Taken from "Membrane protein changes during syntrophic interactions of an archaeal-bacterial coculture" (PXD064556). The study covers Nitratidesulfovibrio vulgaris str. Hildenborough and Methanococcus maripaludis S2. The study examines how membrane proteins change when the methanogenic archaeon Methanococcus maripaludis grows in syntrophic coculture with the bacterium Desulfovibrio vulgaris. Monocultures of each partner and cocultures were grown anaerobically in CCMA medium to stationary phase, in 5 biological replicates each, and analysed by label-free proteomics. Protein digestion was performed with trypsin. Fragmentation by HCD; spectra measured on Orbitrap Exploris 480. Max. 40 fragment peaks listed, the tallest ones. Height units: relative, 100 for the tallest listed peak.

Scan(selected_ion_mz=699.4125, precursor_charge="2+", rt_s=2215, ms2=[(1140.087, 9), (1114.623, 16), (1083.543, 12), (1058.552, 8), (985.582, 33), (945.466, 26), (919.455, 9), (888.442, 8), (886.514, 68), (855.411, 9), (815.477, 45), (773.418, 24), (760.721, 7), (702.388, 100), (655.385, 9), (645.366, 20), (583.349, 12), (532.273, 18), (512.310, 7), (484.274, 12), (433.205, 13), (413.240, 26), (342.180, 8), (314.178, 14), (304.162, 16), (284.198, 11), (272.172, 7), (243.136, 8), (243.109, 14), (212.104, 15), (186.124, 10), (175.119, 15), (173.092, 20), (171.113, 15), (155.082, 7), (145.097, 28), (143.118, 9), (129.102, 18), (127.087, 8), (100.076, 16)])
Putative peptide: VALEVAIGSAIAGAR
Confidence in the match: secure
Modified residues: none; Molecular formula: C61H108N18O19; Intensity explained: 53%; Protein: Indolepyruvate oxidoreductase subunit IorA (iorA2, Q6LZB6); Residues: 54-68; Residues the ladder does not order: V1-A2, S9-A14
Ion assignments:
a2	143.118
b2	171.113
y1	175.119
int(LE)	243.136
b3	284.198
b4	413.240
b5	512.310
b6	583.349
y7	645.366
y8	702.388
y9	815.477
y10	886.514
y11	985.582
y12	1114.623